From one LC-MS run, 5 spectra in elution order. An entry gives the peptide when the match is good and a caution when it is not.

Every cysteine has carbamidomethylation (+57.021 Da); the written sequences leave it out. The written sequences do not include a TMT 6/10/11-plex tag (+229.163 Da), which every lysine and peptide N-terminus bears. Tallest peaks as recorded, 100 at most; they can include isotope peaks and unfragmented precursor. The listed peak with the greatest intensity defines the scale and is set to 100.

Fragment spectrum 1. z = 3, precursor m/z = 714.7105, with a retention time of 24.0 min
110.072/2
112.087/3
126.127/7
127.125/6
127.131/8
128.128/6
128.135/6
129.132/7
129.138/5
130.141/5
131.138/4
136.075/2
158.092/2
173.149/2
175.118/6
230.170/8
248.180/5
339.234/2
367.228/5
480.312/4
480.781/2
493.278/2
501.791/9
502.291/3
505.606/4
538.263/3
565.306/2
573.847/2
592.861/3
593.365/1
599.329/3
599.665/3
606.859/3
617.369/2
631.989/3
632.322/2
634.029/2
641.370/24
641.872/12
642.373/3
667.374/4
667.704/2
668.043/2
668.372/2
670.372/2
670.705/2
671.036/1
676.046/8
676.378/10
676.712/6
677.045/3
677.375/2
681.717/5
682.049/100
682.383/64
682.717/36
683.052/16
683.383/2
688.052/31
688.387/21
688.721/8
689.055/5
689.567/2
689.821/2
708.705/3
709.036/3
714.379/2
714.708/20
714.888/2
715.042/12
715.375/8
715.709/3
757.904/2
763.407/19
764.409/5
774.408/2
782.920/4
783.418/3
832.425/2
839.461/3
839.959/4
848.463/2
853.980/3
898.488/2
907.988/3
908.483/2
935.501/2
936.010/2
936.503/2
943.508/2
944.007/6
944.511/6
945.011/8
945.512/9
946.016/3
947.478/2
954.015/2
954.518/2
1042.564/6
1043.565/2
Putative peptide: HLHTQRPLS[Phospho]PTGLGYR 99%
What each peak is: 175.118 y1, 565.306 y5, 763.407 y7, 367.228 b1, 480.312 b2, 617.369 b3, 501.791 b6 2+, 606.859 b8 2+, 158.092 y1-NH3, 832.425 y8-H3PO4, 1042.564 y10-H3PO4, 782.920 y14-H3PO4 2+, 839.461 y15-H3PO4 2+, 493.278 b6-NH3 2+, 641.370 b9-H3PO4 2+, 853.980 b14-H3PO4 2+, 339.234 a1, 682.049 prec-H3PO4 3+, 708.705 prec-H2O 3+, 714.708 prec 3+, 110.072 imm H, 112.087 imm R-NH3, 136.075 imm Y, 230.170 cleaved tag, 126.127 tag reporter, 127.125 tag reporter, 127.131 tag reporter, 128.128 tag reporter, 128.135 tag reporter, 129.132 tag reporter, 129.138 tag reporter, 130.141 tag reporter, 131.138 tag reporter, 502.291 b6 2+ iso1, 641.872 b9-H3PO4 2+ iso1, 642.373 b9-H3PO4 2+ iso2, 682.383 prec-H3PO4 3+ iso1, 682.717 prec-H3PO4 3+ iso2, 683.052 prec-H3PO4 3+ iso3, 709.036 prec-H2O 3+ iso1, 715.042 prec 3+ iso1, 715.375 prec 3+ iso2, 715.709 prec 3+ iso3, 764.409 y7 iso1, 783.418 y14-H3PO4 2+ iso1, 839.959 y15-H3PO4 2+ iso1, 1043.565 y10-H3PO4 iso1

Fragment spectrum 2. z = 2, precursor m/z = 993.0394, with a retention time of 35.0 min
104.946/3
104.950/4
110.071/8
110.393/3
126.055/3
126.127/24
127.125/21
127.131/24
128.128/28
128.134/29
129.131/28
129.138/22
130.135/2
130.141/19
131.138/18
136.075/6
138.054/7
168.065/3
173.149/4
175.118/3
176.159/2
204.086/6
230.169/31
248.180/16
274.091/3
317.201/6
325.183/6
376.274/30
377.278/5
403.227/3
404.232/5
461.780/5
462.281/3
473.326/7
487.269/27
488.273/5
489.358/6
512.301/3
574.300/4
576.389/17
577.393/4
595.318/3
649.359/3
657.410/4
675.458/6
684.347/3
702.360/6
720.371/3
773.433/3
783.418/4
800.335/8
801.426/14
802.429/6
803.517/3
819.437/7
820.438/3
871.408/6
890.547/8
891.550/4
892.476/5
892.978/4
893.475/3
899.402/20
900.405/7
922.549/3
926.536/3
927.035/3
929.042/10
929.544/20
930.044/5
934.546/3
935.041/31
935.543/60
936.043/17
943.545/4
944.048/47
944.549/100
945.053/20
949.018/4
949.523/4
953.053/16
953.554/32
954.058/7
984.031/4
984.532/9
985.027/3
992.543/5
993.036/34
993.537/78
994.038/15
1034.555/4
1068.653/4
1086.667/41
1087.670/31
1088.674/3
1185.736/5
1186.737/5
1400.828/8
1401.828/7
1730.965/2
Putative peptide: SST[Phospho]SQVPVSQVSIK 95%; or SS[Phospho]TSQVPVSQVSIK 5%
Localization is not certain.
What each peak is (top candidate): 376.274 y1, 489.358 y2, 576.389 y3, 675.458 y4, 803.517 y5, 890.547 y6, 1086.667 y8, 1185.736 y9, 1400.828 y11, 317.201 b1, 404.232 b2, 800.335 b5, 899.402 b6, 1068.653 y8-H2O, 487.269 b3-H3PO4, 574.300 b4-H3PO4, 702.360 b5-H3PO4, 801.426 b6-H3PO4, 871.408 a6, 944.048 prec-H3PO4 2+, 984.031 prec-H2O 2+, 993.036 prec 2+, 325.183 int. QVP, 230.169 cleaved tag, 126.127 tag reporter, 127.125 tag reporter, 127.131 tag reporter, 128.128 tag reporter, 128.134 tag reporter, 129.131 tag reporter, 129.138 tag reporter, 130.135 tag reporter, 130.141 tag reporter, 131.138 tag reporter, 377.278 y1 iso1, 488.273 b3-H3PO4 iso1, 577.393 y3 iso1, 802.429 b6-H3PO4 iso1, 891.550 y6 iso1, 900.405 b6 iso1, 944.549 prec-H3PO4 2+ iso1, 945.053 prec-H3PO4 2+ iso2, 993.537 prec 2+ iso1, 994.038 prec 2+ iso2, 1087.670 y8 iso1, 1088.674 y8 iso2, 1186.737 y9 iso1, 1401.828 y11 iso1

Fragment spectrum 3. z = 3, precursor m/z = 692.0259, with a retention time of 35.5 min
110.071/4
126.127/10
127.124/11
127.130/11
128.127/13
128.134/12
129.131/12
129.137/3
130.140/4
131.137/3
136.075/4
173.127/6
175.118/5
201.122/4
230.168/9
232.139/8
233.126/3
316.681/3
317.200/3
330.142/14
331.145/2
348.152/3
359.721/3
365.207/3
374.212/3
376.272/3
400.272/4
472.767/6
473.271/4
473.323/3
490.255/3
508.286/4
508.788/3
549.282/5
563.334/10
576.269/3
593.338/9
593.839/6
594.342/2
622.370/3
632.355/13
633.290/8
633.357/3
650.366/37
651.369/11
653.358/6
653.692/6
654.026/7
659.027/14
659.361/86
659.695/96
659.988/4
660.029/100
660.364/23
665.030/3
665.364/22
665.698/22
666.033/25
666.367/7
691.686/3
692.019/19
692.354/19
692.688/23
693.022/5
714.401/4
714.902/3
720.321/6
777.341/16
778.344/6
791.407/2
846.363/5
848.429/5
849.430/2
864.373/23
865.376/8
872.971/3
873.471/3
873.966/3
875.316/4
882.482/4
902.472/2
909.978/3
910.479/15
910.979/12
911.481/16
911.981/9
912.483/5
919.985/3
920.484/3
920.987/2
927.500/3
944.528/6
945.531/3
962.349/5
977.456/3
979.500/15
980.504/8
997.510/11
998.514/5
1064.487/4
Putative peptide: SYS[Phospho]LEGLAPEKEGR 99%
What each peak is: 175.118 y1, 232.139 y2, 359.721 y4 2+, 944.528 y6, 472.767 y6 2+, 508.286 y7 2+, 593.338 y9 2+, 714.401 y11 2+, 317.200 b1, 927.500 y6-NH3, 549.282 b3-H3PO4, 791.407 b5-H3PO4, 848.429 b6-H3PO4, 872.971 b12-H3PO4 2+, 659.361 prec-H3PO4 3+, 692.019 prec 3+, 136.075 imm Y, 230.168 cleaved tag, 126.127 tag reporter, 127.124 tag reporter, 127.130 tag reporter, 128.127 tag reporter, 128.134 tag reporter, 129.131 tag reporter, 129.137 tag reporter, 130.140 tag reporter, 131.137 tag reporter, 473.271 y6 2+ iso1, 508.788 y7 2+ iso1, 593.839 y9 2+ iso1, 594.342 y9 2+ iso2, 659.695 prec-H3PO4 3+ iso1, 660.029 prec-H3PO4 3+ iso2, 660.364 prec-H3PO4 3+ iso3, 692.354 prec 3+ iso1, 692.688 prec 3+ iso2, 693.022 prec 3+ iso3, 714.902 y11 2+ iso1, 849.430 b6-H3PO4 iso1, 873.471 b12-H3PO4 2+ iso1, 873.966 b12-H3PO4 2+ iso2, 945.531 y6 iso1

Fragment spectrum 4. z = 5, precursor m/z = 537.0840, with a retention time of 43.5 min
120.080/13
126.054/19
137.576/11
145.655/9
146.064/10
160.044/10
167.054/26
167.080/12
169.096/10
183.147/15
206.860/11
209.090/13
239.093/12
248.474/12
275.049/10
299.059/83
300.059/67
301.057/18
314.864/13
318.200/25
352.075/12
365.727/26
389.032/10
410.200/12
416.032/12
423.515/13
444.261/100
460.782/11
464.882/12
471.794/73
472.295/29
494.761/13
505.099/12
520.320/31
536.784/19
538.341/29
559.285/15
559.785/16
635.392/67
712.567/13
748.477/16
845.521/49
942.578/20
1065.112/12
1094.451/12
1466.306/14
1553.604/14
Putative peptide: VDPPS[Phospho]PTTEPPSQPPPLPLHIR 70%; or VDPPSPTTEPPS[Phospho]QPPPLPLHIR 10%; or VDPPSPTT[Phospho]EPPSQPPPLPLHIR 5%; or VDPPSPT[Phospho]TEPPSQPPPLPLHIR 5%
Localization is not certain.
What each peak is (top candidate): 635.392 y5, 318.200 y5 2+, 748.477 y6, 845.521 y7, 942.578 y8, 471.794 y8 2+, 314.864 y8 3+, 520.320 y9 2+, 444.261 b2, 410.200 int. PPSQ, 472.295 y8 2+ iso1

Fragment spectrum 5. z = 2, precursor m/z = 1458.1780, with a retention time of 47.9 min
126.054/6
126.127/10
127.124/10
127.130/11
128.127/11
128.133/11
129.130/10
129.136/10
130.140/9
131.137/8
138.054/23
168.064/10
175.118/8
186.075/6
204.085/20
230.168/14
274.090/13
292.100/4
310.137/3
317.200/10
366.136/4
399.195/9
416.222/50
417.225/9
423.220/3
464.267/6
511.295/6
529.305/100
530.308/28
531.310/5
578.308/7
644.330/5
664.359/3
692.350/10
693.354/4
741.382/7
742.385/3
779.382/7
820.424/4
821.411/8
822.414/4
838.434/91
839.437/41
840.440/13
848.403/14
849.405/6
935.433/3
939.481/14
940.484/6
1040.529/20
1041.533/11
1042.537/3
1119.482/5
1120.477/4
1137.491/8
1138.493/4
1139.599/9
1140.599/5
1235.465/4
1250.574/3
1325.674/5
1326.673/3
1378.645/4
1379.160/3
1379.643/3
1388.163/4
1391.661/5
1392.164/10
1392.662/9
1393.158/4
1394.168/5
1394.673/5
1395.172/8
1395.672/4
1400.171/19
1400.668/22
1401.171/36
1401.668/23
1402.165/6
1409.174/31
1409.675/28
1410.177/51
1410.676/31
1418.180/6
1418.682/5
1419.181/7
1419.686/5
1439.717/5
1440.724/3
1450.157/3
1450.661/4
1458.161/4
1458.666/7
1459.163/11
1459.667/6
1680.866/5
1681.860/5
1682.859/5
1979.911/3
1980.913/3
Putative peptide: SFNNSS[Phospho]SSDLQNWVTTPPDIPGSR 85%; or SFNNSSS[Phospho]SDLQNWVTTPPDIPGSR 5%; or SFNNSSSS[Phospho]DLQNWVTTPPDIPGSR 5%
Localization is not certain.
What each peak is (top candidate): 175.118 y1, 416.222 y4, 529.305 y5, 644.330 y6, 741.382 y7, 838.434 y8, 939.481 y9, 1040.529 y10, 1139.599 y11, 1325.674 y12, 1439.717 y13, 1680.866 y15, 317.200 b1, 464.267 b2, 578.308 b3, 692.350 b4, 779.382 b5, 1235.465 b9, 399.195 y4-NH3, 511.295 y5-H2O, 820.424 y8-H2O, 821.411 y8-NH3, 848.403 b6-H3PO4, 935.433 b7-H3PO4, 1137.491 b9-H3PO4, 1250.574 b10-H3PO4, 1979.911 b16-H3PO4, 664.359 a4, 1409.174 prec-H3PO4 2+, 1458.161 prec 2+, 310.137 int. PPD, 423.220 int. PPDI, 230.168 cleaved tag, 126.127 tag reporter, 127.124 tag reporter, 127.130 tag reporter, 128.127 tag reporter, 128.133 tag reporter, 129.130 tag reporter, 129.136 tag reporter, 130.140 tag reporter, 131.137 tag reporter, 417.225 y4 iso1, 530.308 y5 iso1, 531.310 y5 iso2, 693.354 b4 iso1, 742.385 y7 iso1, 822.414 y8-NH3 iso1, 839.437 y8 iso1, 840.440 y8 iso2, 849.405 b6-H3PO4 iso1, 940.484 y9 iso1, 1041.533 y10 iso1, 1042.537 y10 iso2, 1138.493 b9-H3PO4 iso1, 1140.599 y11 iso1, 1326.673 y12 iso1, 1409.675 prec-H3PO4 2+ iso1, 1410.177 prec-H3PO4 2+ iso2, 1410.676 prec-H3PO4 2+ iso3, 1440.724 y13 iso1, 1458.666 prec 2+ iso1, 1459.163 prec 2+ iso2, 1459.667 prec 2+ iso3, 1681.860 y15 iso1, 1682.859 y15 iso2, 1980.913 b16-H3PO4 iso1

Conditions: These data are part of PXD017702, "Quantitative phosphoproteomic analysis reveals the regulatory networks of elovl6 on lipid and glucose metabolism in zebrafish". In terms of species, the sample is from Danio rerio. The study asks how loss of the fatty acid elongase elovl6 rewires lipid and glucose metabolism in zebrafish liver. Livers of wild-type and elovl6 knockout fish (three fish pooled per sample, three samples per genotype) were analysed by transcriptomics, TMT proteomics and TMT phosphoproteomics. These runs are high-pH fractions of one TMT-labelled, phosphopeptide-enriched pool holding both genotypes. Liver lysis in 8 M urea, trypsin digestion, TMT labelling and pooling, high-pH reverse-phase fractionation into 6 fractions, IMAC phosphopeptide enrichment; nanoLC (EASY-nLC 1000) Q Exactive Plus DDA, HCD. The sample: material: liver; extract: IMAC phosphopeptide enrichment; tmt mix: wild type and elovl6 knockout livers. The digestion used trypsin. Acquired on Q Exactive Plus with HCD.